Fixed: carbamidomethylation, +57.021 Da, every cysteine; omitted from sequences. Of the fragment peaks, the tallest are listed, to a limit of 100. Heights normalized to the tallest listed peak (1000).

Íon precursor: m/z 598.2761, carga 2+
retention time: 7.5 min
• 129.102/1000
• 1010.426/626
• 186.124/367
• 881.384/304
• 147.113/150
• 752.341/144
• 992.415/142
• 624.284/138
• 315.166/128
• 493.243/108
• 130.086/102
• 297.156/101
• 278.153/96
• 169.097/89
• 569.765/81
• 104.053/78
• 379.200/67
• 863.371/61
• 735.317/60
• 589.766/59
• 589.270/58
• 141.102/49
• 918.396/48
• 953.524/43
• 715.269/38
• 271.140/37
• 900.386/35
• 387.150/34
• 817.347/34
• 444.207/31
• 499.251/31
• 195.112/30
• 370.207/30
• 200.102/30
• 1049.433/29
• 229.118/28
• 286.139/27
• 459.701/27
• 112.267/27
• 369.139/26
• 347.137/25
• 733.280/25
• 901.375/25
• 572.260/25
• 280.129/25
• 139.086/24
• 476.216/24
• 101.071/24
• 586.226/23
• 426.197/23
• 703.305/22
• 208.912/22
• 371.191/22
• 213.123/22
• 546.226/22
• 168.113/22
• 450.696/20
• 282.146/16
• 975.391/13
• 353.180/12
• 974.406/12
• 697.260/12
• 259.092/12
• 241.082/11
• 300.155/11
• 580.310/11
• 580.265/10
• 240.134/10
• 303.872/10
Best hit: GKEEQMNTMK (prob. 0.99)
Modified residues: none; Calculated mass: 1194.5373 Da; Precursor mass error: +0.3 ppm; Share of listed intensity explained: 87%; Taxon: Homo sapiens; Order not shown by the fragments: none
What each peak is: Q immonium (101.071); M immonium (104.053); y1-H2O (129.102); y1-NH3 (130.086); y1 (147.113); b2-H2O (168.113); b2-NH3 (169.097); b2 (186.124); EE-H2O internal (241.082); EE internal (259.092); y2 (278.153); b3-H2O (297.156); b3 (315.166); MNT internal (347.137); EEQ-H2O internal (369.139); y3 (379.200); EEQ internal (387.150); b4-H2O (426.197); b4 (444.207); b8-H2O^2 (450.696); b8^2 (459.701); y4-NH3 (476.216); y4 (493.243); y9^2 (569.765); b5 (572.260); parent-H2O^2 (589.270); parent-NH3^2 (589.766); y5 (624.284); b6 (703.305); y6-NH3 (735.317); y6 (752.341); b7 (817.347); y7-H2O (863.371); y7 (881.384); b8-H2O (900.386); b8-NH3 (901.375); b8 (918.396); y8-H2O (992.415); y8 (1010.426); b9 (1049.433)

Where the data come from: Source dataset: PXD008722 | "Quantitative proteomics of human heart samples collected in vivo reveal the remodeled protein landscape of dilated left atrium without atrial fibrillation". Sample organism: Homo sapiens. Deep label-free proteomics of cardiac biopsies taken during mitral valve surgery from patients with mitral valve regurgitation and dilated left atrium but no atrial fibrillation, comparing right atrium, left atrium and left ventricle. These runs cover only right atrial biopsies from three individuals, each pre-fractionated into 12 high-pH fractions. Conditions of this sample: material: right atrium biopsy; clinical group: mitral valve regurgitation; fraction: 6. The proteins underwent trypsin digestion. Which instrument and fragmentation? Q Exactive and HCD.